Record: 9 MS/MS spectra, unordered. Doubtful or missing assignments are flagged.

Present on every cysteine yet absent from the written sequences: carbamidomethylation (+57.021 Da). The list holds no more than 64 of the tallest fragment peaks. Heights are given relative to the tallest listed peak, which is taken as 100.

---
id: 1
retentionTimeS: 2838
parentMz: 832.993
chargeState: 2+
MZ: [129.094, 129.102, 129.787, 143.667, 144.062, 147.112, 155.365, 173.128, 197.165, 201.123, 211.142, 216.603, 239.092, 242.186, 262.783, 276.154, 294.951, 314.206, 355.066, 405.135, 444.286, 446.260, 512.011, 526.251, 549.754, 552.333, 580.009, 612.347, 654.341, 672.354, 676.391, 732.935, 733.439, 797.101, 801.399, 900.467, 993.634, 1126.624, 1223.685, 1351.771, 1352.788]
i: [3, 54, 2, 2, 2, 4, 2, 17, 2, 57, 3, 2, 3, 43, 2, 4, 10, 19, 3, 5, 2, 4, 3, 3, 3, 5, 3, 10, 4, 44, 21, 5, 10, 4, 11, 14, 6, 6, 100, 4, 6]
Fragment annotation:
147.11 → y1+ +K
276.15 → y2+ +E
446.26 → y4+ +GL
672.35 → y6+ +PE
801.40 → y7+ +E
900.47 → y8+ +V
1126.62 → y10+ +LL
1223.69 → y11+ +P
612.35 → y11++
1351.77 → y12+ +K
676.39 → y12++
732.94 → y13++ +I
201.12 → b2+ +TV
314.21 → b3+ +I
993.63 → b9+
129.10 → y1-H2O+
654.34 → y6-H2O+
173.13 → a2+
211.14 → int(PL)
242.19 → int(IK)
526.25 → int(PEGLE)
552.33 → int(PLLVE)
Leading candidate: TVIKPLLVEPEGLEK
Reliability: 99%
PTMs: none
Calculated monoisotopic mass: 1663.9760 Da

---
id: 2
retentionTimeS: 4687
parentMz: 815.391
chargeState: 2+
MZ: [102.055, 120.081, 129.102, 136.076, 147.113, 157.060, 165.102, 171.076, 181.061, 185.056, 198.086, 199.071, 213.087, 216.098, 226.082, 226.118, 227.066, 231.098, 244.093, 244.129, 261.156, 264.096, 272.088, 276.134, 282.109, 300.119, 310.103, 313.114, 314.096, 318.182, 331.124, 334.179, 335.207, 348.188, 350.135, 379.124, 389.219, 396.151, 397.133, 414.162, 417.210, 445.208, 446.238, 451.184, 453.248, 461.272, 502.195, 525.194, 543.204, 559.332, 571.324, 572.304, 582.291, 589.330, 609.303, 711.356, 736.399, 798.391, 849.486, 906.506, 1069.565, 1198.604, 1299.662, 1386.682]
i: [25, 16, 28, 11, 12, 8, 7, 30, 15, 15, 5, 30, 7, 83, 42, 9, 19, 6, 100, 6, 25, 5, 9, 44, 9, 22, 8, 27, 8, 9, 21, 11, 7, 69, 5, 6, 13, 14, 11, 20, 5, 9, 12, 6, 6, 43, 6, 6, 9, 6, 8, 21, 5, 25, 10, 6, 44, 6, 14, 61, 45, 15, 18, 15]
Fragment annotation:
147.11 → y1+ +K
261.16 → y2+ +N
348.19 → y3+ +S
461.27 → y4+ +I
589.33 → y5+ +Q
736.40 → y6+ +F
849.49 → y7+ +L
906.51 → y8+ +G
1069.57 → y9+ +Y
1198.60 → y10+ +E
1299.66 → y11+ +T
1386.68 → y12+ +S
244.09 → b2+ +NE
331.12 → b3+ +S
129.10 → y1-H2O+
244.13 → y2-NH3+
571.32 → y5-H2O+
572.30 → y5-NH3+
226.08 → b2-H2O+
227.07 → b2-NH3+
313.11 → b3-H2O+
314.10 → b3-NH3+
414.16 → b4-H2O+
543.20 → b5-H2O+
216.10 → a2+
213.09 → int(TE-H2O)
231.10 → int(TE)
276.13 → int(FQ)
318.18 → int(GLF)
334.18 → int(YGL)
350.14 → int(EYG)
389.22 → int(LFQ)
446.24 → int(GLFQ)
451.18 → int(TEYG)
102.06 → immonium E
120.08 → immonium F
136.08 → immonium Y
Leading candidate: NESTEYGLFQISNK
Reliability: 99%
PTMs: none
Calculated monoisotopic mass: 1628.7682 Da

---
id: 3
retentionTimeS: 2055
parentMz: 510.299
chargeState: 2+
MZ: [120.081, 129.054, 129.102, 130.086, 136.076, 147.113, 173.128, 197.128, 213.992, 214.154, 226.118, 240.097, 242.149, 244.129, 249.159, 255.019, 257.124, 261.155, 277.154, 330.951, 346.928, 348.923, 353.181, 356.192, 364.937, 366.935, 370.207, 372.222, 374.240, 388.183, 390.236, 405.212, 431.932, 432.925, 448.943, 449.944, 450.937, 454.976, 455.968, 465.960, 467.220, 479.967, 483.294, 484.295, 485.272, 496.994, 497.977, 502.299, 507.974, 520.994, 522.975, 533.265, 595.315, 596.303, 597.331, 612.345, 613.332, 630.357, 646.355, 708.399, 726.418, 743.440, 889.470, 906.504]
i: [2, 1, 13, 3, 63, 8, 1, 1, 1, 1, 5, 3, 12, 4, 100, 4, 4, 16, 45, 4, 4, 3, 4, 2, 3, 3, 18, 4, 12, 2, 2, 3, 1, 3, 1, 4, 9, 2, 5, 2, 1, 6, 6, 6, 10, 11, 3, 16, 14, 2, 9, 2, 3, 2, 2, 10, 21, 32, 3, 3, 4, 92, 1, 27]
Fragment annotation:
147.11 → y1+ +K
261.16 → y2+ +N
374.24 → y3+ +L
502.30 → y4+ +Q
630.36 → y5+ +Q
743.44 → y6+ +I
372.22 → y6++
906.50 → y7+ +Y
277.15 → b2+ +LY
390.24 → b3+ +I
646.36 → b5+ +QQ
129.10 → y1-H2O+
130.09 → y1-NH3+
244.13 → y2-NH3+
485.27 → y4-NH3+
613.33 → y5-NH3+
726.42 → y6-NH3+
889.47 → y7-NH3+
249.16 → a2+
214.15 → int(IQ-CO)
242.15 → int(IQ)
257.12 → int(QQ)
356.19 → int(QLN)
370.21 → int(IQQ)
405.21 → int(YIQ)
483.29 → int(IQQL)
136.08 → immonium Y
Leading candidate: LYIQQLNK
Reliability: 99%
PTMs: none
Calculated monoisotopic mass: 1018.5811 Da

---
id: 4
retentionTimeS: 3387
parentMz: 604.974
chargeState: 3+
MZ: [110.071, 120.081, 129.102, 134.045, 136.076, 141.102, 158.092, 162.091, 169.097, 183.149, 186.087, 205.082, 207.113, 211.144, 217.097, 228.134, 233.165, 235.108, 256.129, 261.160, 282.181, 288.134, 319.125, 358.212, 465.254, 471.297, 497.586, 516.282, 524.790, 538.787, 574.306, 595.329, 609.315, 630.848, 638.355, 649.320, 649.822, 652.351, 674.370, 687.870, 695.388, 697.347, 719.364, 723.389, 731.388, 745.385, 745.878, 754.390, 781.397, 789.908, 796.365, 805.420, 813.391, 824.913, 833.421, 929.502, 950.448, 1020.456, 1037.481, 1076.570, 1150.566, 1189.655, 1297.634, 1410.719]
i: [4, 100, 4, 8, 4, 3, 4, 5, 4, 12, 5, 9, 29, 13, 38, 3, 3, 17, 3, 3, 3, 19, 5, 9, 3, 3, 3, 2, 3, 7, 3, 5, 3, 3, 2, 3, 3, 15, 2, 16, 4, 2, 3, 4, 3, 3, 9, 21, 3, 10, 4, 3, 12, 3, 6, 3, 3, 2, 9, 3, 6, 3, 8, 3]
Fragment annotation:
134.05 → y1+ +D
205.08 → y2+ +A
319.13 → y3+ +N
813.39 → y7+
950.45 → y8+ +H
1037.48 → y9+ +S
1150.57 → y10+ +L
1297.63 → y11+ +F
649.32 → y11++
1410.72 → y12+ +L
754.39 → y13++ +P
789.91 → y14++ +A
833.42 → y15++ +S
235.11 → b2+ +FS
516.28 → b5+ +APL
796.37 → y7-NH3+
1020.46 → y9-NH3+
697.35 → y12-NH3++
745.39 → y13-H2O++
745.88 → y13-NH3++
781.40 → y14-NH3++
824.91 → y15-NH3++
217.10 → b2-H2O+
288.13 → b3-H2O+
207.11 → a2+
141.10 → int(AP-CO)
158.09 → int(NA-CO)
169.10 → int(AP)
183.15 → int(PL-CO)
186.09 → int(NA)
211.14 → int(PL)
228.13 → int(LN)
233.17 → int(LF-CO)
256.13 → int(SAP)
261.16 → int(LF)
282.18 → int(APL)
358.21 → int(PLF)
471.30 → int(PLFL)
609.32 → int(PHFLN)
695.39 → int(PLFLSH)
110.07 → immonium H
120.08 → immonium F
649.82 → y11++ M+1
Leading candidate: FSAPLFLSHPHFLNAD
Reliability: 99%
PTMs: none
Calculated monoisotopic mass: 1811.8995 Da

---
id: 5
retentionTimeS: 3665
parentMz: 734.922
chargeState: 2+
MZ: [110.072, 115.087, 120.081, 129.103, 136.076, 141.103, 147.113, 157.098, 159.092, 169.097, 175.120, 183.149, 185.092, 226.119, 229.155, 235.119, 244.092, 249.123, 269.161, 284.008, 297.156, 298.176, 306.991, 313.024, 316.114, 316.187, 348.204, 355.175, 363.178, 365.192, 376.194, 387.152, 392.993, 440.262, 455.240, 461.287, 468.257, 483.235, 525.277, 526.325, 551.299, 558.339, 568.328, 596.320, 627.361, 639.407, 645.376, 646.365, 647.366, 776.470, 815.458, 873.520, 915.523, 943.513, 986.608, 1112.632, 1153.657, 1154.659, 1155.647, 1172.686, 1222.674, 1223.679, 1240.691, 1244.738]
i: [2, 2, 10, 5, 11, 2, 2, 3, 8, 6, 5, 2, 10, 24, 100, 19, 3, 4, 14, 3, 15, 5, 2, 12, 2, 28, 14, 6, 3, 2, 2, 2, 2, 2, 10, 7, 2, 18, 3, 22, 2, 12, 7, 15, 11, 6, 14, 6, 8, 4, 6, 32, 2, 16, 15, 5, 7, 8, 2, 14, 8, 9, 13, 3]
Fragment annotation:
229.16 → y2+ +PL
316.19 → y3+ +S
526.33 → y5+ +PI
639.41 → y6+ +L
776.47 → y7+ +H
873.52 → y8+ +P
986.61 → y9+ +I
1172.69 → y10+ +W
226.12 → b3+ +AGP
297.16 → b4+ +A
483.24 → b5+ +W
596.32 → b6+ +I
943.51 → b9+ +PHL
1153.66 → b11+ +PI
1240.69 → b12+ +S
298.18 → y3-H2O+
568.33 → b11-H2O++
1222.67 → b12-H2O+
269.16 → a4+
455.24 → a5+
915.52 → a9+
141.10 → int(PA-CO)
157.10 → int(SP-CO)
169.10 → int(PA)
185.09 → int(SP)
235.12 → int(PH)
348.20 → int(IPH)
355.18 → int(PAW)
461.29 → int(IPHL)
468.26 → int(PAWI)
558.34 → int(PHLPI)
645.38 → int(PHLPIS)
110.07 → immonium H
159.09 → immonium W
1154.66 → b11+ M+1
1223.68 → b12-H2O+ M+1
Leading candidate: AGPAWIPHLPISPL
Reliability: 99%
PTMs: none
Calculated monoisotopic mass: 1467.8238 Da

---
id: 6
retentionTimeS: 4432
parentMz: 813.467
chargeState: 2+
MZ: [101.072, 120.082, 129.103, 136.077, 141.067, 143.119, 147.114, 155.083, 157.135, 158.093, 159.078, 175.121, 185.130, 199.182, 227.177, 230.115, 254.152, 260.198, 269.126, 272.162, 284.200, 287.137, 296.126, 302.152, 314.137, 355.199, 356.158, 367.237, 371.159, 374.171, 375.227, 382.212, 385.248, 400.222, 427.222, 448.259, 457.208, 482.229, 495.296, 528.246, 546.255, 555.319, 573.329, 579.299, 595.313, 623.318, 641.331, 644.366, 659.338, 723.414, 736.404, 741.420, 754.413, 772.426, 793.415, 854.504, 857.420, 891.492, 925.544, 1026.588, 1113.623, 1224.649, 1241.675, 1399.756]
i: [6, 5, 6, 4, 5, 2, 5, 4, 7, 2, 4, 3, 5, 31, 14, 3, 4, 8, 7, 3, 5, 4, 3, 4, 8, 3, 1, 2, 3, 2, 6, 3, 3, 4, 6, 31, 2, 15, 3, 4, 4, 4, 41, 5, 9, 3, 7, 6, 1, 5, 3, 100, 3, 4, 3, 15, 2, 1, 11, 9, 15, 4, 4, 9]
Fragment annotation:
147.11 → y1+ +K
260.20 → y2+ +L
375.23 → y3+ +D
573.33 → y5+ +PT
644.37 → y6+ +A
741.42 → y7+ +P
854.50 → y8+ +I
925.54 → y9+ +A
1026.59 → y10+ +T
1113.62 → y11+ +S
1241.68 → y12+ +Q
1399.76 → y14+ +GT
227.18 → b2+ +LI
284.20 → b3+ +G
385.25 → b4+ +T
772.43 → b8+
129.10 → y1-H2O+
555.32 → y5-H2O+
723.41 → y7-H2O+
1224.65 → y12-NH3+
367.24 → b4-H2O+
495.30 → b5-H2O+
754.41 → b8-H2O+
199.18 → a2+
141.07 → int(GT-H2O)
157.14 → int(AI-CO)
159.08 → int(GT)
185.13 → int(AI)
230.12 → int(TQ)
254.15 → int(IGT-H2O)
269.13 → int(GTQ-H2O)
272.16 → int(IGT)
287.14 → int(GTQ)
296.13 → int(PTD-H2O)
314.14 → int(PTD)
374.17 → int(GTQS)
400.22 → int(IGTQ)
427.22 → int(PTDL)
482.23 → int(PAPTD)
595.31 → int(PAPTDL)
101.07 → immonium Q
Leading candidate: LIGTQSTAIPAPTDLK
Reliability: 99%
PTMs: none
Calculated monoisotopic mass: 1624.9036 Da

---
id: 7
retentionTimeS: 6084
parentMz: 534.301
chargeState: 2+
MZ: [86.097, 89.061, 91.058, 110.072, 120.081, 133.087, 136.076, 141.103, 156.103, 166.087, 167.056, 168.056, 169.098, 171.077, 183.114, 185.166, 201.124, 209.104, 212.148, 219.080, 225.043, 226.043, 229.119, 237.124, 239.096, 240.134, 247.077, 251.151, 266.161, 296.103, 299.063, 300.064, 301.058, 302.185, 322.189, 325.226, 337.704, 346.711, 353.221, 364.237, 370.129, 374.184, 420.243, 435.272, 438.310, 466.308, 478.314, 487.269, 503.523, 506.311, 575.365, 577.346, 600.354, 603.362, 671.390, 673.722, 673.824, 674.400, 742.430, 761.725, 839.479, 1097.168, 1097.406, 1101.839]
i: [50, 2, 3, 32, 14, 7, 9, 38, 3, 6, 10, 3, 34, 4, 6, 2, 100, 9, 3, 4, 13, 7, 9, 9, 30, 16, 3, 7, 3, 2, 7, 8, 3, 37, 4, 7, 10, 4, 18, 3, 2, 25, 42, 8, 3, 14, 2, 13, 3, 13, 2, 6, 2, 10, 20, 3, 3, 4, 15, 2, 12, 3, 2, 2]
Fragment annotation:
166.09 → y1+ +F
237.12 → y2+ +A
374.18 → y3+ +H
487.27 → y4+ +L
600.35 → y5+ +I
671.39 → y6+ +A
742.43 → y7+ +A
839.48 → y8+ +P
420.24 → y8++
229.12 → b2+ +DI
201.12 → a2+
141.10 → int(PA-CO)
169.10 → int(PA)
209.10 → int(HA)
240.13 → int(PAA)
251.15 → int(LH)
322.19 → int(LHA)
353.22 → int(IPAA)
364.24 → int(ILH)
435.27 → int(AILH)
466.31 → int(PAAIL)
603.36 → int(PAAILH)
86.10 → immonium L/I
110.07 → immonium H
120.08 → immonium F
Leading candidate: DIPAAILHAF
Reliability: 99%
PTMs: none
Calculated monoisotopic mass: 1066.5811 Da

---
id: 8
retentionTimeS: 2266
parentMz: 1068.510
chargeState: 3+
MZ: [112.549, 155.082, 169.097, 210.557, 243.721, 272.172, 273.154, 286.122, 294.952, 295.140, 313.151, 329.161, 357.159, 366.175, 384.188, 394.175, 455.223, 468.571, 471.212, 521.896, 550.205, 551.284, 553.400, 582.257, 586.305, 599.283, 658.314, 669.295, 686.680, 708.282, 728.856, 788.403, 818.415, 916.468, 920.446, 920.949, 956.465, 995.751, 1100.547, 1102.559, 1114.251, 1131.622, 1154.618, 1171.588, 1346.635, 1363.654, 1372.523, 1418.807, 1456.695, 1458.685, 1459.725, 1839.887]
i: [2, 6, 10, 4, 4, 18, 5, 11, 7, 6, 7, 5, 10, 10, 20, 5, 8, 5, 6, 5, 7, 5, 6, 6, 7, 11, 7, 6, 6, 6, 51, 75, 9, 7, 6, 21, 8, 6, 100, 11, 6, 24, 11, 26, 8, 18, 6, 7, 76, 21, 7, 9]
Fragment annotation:
272.17 → y2+ +PR
788.40 → y7+
916.47 → y8+ +Q
1100.55 → y10+ +PS
1171.59 → y11+ +A
586.31 → y11++
1456.70 → y14+ +PGM
728.86 → y14++
920.95 → y18++
956.47 → y19++ +A
1363.65 → b13+
155.08 → b2-H2O+
384.19 → b4-H2O+
471.21 → b5-H2O+
599.28 → b6-H2O+
1346.64 → b13-NH3+
273.15 → a3+
169.10 → int(AP)
286.12 → int(PGM)
295.14 → int(SQP-H2O)
313.15 → int(SQP)
357.16 → int(PGMA)
Leading candidate: TAQTSQPTNYTVAPASQ(deam)PGMAPSQPGAYQPR
Reliability: 40%
Competing matches: TAQTSQPTNYTVAPASQPGMAPSQPGAYQPR with an M+1 precursor, probability 40%; TAQTSQPTN(deam)YTVAPASQPGMAPSQPGAYQPR, probability 5%

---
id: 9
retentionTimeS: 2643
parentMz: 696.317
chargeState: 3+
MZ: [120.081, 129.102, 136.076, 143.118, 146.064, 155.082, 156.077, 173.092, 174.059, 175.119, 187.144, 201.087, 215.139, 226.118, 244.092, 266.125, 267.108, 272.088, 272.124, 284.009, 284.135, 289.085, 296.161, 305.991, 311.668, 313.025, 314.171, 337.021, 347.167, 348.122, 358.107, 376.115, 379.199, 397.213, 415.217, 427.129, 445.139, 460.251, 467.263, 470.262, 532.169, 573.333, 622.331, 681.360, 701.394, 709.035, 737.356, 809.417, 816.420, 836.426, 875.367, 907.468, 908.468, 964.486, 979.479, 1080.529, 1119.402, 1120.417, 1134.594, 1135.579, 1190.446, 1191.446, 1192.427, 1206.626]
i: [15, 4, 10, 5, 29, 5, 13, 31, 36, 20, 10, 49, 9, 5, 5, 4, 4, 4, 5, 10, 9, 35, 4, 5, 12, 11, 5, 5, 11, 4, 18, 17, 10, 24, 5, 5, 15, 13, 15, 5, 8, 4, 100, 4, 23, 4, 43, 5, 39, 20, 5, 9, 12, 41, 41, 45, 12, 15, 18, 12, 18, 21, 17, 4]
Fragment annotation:
156.08 → y1+ +H
284.14 → y2+ +Q
622.33 → y5+ +PQL
311.67 → y5++
737.36 → y6+ +D
836.43 → y7+ +V
907.47 → y8+ +A
964.49 → y9+ +G
1134.59 → y11+ +GL
174.06 → b1+ +(ac)-M
289.09 → b2+ +D
376.12 → b3+ +S
266.13 → y2-H2O+
267.11 → y2-NH3+
358.11 → b3-H2O+
445.14 → b4-H2O+
532.17 → b5-H2O+
146.06 → a1+
348.12 → a3+
226.12 → int(PQ)
467.26 → int(PQLQ)
Leading candidate: (ac)-MDSSSSSSAAGLGAVDPQLQH
Reliability: 99%
PTMs: acetylation on the N-terminus
Calculated monoisotopic mass: 2085.9273 Da

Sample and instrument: The sample was sourced from Homo sapiens. Which fragmentation method? HCD.